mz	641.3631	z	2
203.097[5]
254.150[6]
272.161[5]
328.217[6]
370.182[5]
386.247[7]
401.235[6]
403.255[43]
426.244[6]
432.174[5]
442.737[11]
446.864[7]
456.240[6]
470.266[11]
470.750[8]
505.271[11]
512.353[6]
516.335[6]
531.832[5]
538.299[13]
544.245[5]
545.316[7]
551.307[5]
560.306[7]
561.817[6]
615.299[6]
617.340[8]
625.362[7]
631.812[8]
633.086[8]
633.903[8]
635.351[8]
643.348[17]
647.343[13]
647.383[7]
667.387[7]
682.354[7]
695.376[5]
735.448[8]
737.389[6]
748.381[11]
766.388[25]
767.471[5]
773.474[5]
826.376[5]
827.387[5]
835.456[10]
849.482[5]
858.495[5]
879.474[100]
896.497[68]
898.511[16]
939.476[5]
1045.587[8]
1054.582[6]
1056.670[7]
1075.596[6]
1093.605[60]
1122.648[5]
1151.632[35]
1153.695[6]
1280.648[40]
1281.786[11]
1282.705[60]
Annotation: 879.474 -> b8 | 1093.605 -> b9 | 403.255 -> y3 | 766.388 -> b7 | 643.348 -> int(PISTMI) | 538.299 -> b9-H2O^2+ | 748.381 -> b7-H2O | 835.456 -> y7 | 1045.587 -> y9 | 617.340 -> b6-H2O | 635.351 -> b6 | 647.383 -> y5 | 560.306 -> int(TMIK[hydroxyisobutyryl]) | 1075.596 -> b9-H2O | 516.335 -> y4
Peptide: VHPISTMIK[hydroxyisobutyryl]GL - 90%
Error: -3.6 ppm
Explained intensity: 39%
Cleavages seen: 6 of 10
Protein: L-lactate dehydrogenase A chain (Ldha, P06151)
Location: 270-280
Cleavage: one end was not made by the enzyme
Order not shown by the fragments: V1-H2, P3-I4, S5-T6, G10-L11

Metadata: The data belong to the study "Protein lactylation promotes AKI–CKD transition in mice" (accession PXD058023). Species of origin: Mus musculus. Sample details: material: kidney. Proteins were proteolysed with trypsin. Run on timsTOF Pro. The software merged each recognised isotope cluster into one peak at charge 1.